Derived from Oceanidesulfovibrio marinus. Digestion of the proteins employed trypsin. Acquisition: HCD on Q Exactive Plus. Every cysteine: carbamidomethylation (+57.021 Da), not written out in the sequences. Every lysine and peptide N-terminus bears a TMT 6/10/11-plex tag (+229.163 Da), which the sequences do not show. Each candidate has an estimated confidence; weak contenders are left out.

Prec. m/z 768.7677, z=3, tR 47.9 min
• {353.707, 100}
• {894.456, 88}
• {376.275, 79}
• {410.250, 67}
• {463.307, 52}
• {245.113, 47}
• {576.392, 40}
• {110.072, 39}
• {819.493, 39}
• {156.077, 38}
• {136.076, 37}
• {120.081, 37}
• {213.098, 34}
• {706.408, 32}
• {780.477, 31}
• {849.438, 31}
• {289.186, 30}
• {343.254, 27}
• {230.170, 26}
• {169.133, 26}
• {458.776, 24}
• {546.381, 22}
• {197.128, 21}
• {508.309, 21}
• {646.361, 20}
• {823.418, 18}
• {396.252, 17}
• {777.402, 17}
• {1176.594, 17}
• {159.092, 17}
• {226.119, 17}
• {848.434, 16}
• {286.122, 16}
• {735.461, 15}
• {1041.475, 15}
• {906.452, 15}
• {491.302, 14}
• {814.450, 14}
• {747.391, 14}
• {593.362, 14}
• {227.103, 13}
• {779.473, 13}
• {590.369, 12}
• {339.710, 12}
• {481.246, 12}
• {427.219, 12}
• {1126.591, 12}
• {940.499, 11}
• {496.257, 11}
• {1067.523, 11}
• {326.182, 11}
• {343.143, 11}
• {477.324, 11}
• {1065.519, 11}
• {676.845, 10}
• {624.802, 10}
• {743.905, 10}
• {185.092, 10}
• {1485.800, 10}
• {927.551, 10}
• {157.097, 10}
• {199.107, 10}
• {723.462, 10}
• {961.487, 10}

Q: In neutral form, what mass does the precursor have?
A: It comes to 2303.281 Da, via (m/z − 1.00728) × 3.

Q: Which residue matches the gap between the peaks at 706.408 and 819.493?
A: Observed difference: 113.085. Matching residue: leucine or isoleucine (L/I). Residue mass: 113.084.

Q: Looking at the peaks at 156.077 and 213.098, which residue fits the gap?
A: Observed difference: 57.021. Matching residue: glycine (G). Residue mass: 57.021.

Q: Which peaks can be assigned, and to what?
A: b4 2+ at 353.707; b5 2+ at 410.250; H immonium at 110.072; b5 at 819.493; y1 at 156.077; y2 at 213.098; b4 at 706.408; b3 2+ at 289.186; b1 at 343.254; intact tag at 230.170; b6 2+ at 458.776; b7 2+ at 508.309; y11 at 1176.594; y7 at 747.391; b9 2+ at 593.362; y3 at 326.182; y14 at 1485.800

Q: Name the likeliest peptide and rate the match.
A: LPHEIPVLGVCLGHQVLGH
Est. probability: 0.99

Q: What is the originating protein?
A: Aminodeoxychorismate/anthranilate synthase component II (DQK91_05020, A0A6P1ZJX3), residues 70 to 88.

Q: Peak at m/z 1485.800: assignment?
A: Ion y14 is the peak at m/z 1485.800: the last 14 residues (PVLGVCLGHQVLGH), charge 1+.